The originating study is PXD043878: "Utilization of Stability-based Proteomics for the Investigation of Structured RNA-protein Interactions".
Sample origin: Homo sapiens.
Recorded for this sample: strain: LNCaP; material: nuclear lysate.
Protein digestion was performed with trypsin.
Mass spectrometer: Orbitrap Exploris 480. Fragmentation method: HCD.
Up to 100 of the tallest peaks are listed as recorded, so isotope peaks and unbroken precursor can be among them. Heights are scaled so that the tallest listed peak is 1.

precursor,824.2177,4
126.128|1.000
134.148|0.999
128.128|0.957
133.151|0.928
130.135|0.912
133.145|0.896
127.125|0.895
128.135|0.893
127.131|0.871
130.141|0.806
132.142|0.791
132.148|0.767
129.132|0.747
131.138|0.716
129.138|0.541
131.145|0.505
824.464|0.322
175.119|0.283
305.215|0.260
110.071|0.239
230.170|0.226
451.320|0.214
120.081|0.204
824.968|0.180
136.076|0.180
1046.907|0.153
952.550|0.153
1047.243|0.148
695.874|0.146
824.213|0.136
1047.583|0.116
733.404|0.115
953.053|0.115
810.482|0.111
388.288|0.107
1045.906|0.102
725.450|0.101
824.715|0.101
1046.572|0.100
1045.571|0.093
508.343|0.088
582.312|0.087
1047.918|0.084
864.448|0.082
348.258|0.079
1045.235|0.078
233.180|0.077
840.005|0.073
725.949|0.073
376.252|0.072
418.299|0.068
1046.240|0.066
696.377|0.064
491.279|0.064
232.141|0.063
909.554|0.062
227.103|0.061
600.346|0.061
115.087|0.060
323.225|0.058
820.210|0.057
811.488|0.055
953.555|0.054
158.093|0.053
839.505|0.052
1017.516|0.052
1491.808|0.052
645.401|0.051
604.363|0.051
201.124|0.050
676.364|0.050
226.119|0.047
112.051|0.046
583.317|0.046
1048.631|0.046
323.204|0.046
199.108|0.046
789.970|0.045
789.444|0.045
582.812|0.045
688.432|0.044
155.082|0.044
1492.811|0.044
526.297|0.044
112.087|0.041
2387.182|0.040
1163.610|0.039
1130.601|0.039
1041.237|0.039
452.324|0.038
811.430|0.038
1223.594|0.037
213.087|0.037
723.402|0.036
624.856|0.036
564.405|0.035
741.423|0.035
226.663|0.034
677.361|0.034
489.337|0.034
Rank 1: [TMTpro]-AIRESGMNLNPEVEGTLIRVPIPQVTR
P(correct): 99%
Elemental formula: C137[13C]7H246N40[15N]2O43S | Calculated mass: 3292.8250 Da | Backbone bonds with an ion: 12 of 26 | Protein: Ribosome-recycling factor, mitochondrial (MRRF, Q96E11) | Residues: 161-187 | Species: Homo sapiens | Observed mass: 3292.842 Da | Order taken from the database: E4-N8, L9-N10, P11-E12, G15-R19, P21-I22, P23-T26
Peaks accounted for: 175.119 y_1 | 600.346 y_5 | 810.482 y_7 | 909.554 y_8 | 725.450 y_13++ | 789.970 y_14++ | 839.505 y_15++ | 952.550 y_17++ | 376.252 b_1 | 489.337 b_2 | 323.225 b_3++ | 1163.610 b_8 | 582.312 b_8++ | 695.874 b_10++ | 158.093 y_1-NH3 | 1048.631 y_9-NH3 | 688.432 y_12-NH3++ | 348.258 a_1 | 824.213 p++++ | 112.087 immonium R-NH3 | 305.215 intact tag | 126.128 reporter | 127.125 reporter | 127.131 reporter | 128.128 reporter | 128.135 reporter | 129.132 reporter | 129.138 reporter | 130.135 reporter | 130.141 reporter | 131.138 reporter | 131.145 reporter | 132.142 reporter | 132.148 reporter | 133.145 reporter | 133.151 reporter | 134.148 reporter | 582.812 b_8++ iso1 | 583.317 b_8++ iso2 | 696.377 b_10++ iso1 | 725.949 y_13++ iso1 | 811.488 y_7 iso1 | 824.464 p++++ iso1 | 824.715 p++++ iso2 | 824.968 p++++ iso3 | 840.005 y_15++ iso1 | 953.053 y_17++ iso1 | 953.555 y_17++ iso2